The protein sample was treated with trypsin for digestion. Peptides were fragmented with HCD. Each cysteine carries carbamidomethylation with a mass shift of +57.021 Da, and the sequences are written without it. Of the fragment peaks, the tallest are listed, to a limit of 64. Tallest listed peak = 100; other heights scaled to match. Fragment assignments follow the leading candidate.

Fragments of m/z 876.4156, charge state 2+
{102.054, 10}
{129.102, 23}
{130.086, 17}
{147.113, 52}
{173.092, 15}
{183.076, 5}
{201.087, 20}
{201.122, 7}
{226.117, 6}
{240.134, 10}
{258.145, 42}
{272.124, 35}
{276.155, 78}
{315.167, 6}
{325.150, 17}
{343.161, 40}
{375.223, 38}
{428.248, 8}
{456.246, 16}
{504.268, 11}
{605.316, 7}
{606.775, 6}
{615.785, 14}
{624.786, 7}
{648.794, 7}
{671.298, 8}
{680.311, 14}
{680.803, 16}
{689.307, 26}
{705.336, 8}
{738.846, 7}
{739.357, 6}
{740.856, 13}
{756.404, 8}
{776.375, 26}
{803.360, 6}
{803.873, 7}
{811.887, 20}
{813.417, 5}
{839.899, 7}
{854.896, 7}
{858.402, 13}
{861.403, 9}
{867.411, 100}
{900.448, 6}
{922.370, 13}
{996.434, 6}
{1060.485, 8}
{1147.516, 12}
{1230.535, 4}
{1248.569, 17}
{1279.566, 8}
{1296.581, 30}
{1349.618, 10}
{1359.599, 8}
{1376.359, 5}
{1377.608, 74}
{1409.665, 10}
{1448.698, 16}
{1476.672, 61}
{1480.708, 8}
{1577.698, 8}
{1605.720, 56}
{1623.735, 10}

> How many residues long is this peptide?
Residue count: 17.

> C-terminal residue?
Lysine (K).

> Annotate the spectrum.
y1 +K at 147.113; y2 +E at 276.155; y3 +V at 375.223; y4 +E at 504.268; y5 +T at 605.316; y9 at 996.434; y12 +GSR at 1296.581; y12++ at 648.794; y13 +L at 1409.665; y13++ at 705.336; y14 +A at 1480.708; y14++ at 740.856; y15++ +A at 776.375; y16++ +A at 811.887; b2 +EA at 201.087; b3 +A at 272.124; b4 +A at 343.161; b5 +L at 456.246; b8 +GSR at 756.404; b9 +G at 813.417; b10 +S at 900.448; b11 +C at 1060.485; b12 +S at 1147.516; b13 +T at 1248.569; b13++ at 624.786; b14 +E at 1377.608; b14++ at 689.307; b15 +V at 1476.672; b15++ at 738.846; b16 +E at 1605.720; b16++ at 803.360; y1-H2O at 129.102; y1-NH3 at 130.086; y2-H2O at 258.145; y12-NH3 at 1279.566; b2-H2O at 183.076; b4-H2O at 325.150; b13-H2O++ at 615.785; b14-H2O at 1359.599; a1 at 102.054; a2 at 173.092; a4 at 315.167; a5 at 428.248; a14 at 1349.618; prec-H2O++ at 867.411

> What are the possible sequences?
EAAALGSRGSCSTEVEK - 99%

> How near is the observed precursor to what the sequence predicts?
Since the calculated m/z is 876.4151, the error works out to +0.6 ppm.

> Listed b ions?
b2, b3, b4, b5, b8, b9, b10, b11, b12, b13, b14, b15 and b16.

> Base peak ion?
mz=867.411; ion=prec-H2O++; description=the whole peptide after loss of water